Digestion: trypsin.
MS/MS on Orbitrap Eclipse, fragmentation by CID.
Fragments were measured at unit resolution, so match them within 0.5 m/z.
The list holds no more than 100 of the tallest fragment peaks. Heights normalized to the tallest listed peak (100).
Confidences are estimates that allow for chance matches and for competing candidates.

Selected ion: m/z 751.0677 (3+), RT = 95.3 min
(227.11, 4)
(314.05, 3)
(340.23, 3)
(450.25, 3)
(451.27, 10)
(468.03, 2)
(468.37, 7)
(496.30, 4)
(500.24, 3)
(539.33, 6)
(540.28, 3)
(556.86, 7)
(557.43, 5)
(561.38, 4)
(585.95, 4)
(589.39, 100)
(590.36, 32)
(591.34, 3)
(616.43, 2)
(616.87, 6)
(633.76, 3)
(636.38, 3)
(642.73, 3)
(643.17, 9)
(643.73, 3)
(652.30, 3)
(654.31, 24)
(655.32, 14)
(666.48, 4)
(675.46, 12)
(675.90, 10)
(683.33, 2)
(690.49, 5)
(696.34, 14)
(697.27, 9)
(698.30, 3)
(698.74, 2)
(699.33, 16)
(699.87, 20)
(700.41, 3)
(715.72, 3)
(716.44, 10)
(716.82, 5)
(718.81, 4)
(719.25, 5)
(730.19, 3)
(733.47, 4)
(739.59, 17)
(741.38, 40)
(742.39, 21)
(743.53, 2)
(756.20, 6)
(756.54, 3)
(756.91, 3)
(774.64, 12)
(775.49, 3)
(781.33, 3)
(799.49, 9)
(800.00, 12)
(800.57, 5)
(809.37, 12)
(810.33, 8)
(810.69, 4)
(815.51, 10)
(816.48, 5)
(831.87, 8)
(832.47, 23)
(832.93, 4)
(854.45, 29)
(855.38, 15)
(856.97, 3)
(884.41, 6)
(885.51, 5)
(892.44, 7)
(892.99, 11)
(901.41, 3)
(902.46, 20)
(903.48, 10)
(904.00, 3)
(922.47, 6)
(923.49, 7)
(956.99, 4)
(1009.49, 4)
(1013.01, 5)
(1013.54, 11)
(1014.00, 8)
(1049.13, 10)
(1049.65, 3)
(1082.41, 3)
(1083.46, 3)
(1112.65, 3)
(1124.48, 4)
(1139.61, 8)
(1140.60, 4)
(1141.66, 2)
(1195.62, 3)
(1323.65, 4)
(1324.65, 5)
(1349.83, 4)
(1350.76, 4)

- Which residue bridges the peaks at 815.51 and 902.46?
  A residue mass of 87.03, that of serine (S), matches the observed gap of 86.95.

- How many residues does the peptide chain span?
  It contains 20 residues.

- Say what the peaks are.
  227.11 -> y2, 340.23 -> y3, 468.37 -> y4, 539.33 -> y5, 654.31 -> y6, 741.38 -> y7, 854.45 -> y8, 1139.61 -> y11, 1349.83 -> y13, 675.46 -> y13(2+), 831.87 -> y16(2+), 589.39 -> b4, 815.51 -> b6, 902.46 -> b7, 1112.65 -> b9, 643.17 -> b11(2+), 699.87 -> b12(2+), 799.49 -> b14(2+), 856.97 -> b15(2+), 892.44 -> b16(2+), 1013.54 -> b18(2+), 450.25 -> y4-H2O, 451.27 -> y4-NH3, 774.64 -> y15-H2O(2+), 540.28 -> y5 iso1, 590.36 -> b4 iso1, 742.39 -> y7 iso1, 816.48 -> b6 iso1, 855.38 -> y8 iso1, 903.48 -> b7 iso1, 1140.60 -> y11 iso1, 1350.76 -> y13 iso1

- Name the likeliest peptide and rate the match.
  [TMTpro]-GAGVPESPLGDLISDAQLAH
Conf.: very high, 99%

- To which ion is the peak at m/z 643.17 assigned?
  The m/z 643.17 peak is b11(2+), meaning the first 11 residues (GAGVPESPLGD), charge 2+.

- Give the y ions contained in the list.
  y2, y3, y4, y5, y6, y7, y8, y11, y13 and y16.

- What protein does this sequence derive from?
  5'-nucleotidase (KY5_3801c, A0A291QAT5), residues 417 to 436.